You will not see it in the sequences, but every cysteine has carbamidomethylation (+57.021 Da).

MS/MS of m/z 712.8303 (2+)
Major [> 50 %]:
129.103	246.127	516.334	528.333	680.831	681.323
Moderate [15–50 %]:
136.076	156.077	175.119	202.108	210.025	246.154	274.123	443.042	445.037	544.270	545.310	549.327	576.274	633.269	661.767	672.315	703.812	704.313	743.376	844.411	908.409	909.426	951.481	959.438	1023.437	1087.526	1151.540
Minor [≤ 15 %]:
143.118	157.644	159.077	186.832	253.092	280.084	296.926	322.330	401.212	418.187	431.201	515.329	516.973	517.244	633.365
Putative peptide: CLKDTM[Oxidation]DEGIAR
Probability: 0.99
Calculated mass: 1423.6436 Da | Share of listed intensity explained: 41% | Bond coverage: 6 of 11 | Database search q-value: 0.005 | Organism: Burkholderia thailandensis | Observed mass: 1423.646 Da | Residues whose order the peaks leave open: C1-L2, T5-D7, E8-I10
Peak annotations:
y1 175.119
a2 246.127
y2 246.154
b2 274.123
b4 517.244
y10-CH4SO++ 544.270
y5 545.310
y10++ 576.274
parent-CH4SO++ 680.831
parent-H2O++ 703.812
parent-NH3++ 704.313
y8-CH4SO 844.411
y8 908.409
y9-CH4SO 959.438
y9 1023.437
y10 1151.540

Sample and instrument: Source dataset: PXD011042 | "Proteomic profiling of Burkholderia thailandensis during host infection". The study covers Homo sapiens and Burkholderia thailandensis. Experimental condition: extract: total lysate (input); fraction: gel band 10. Digestion was done with trypsin. Acquired on Q Exactive.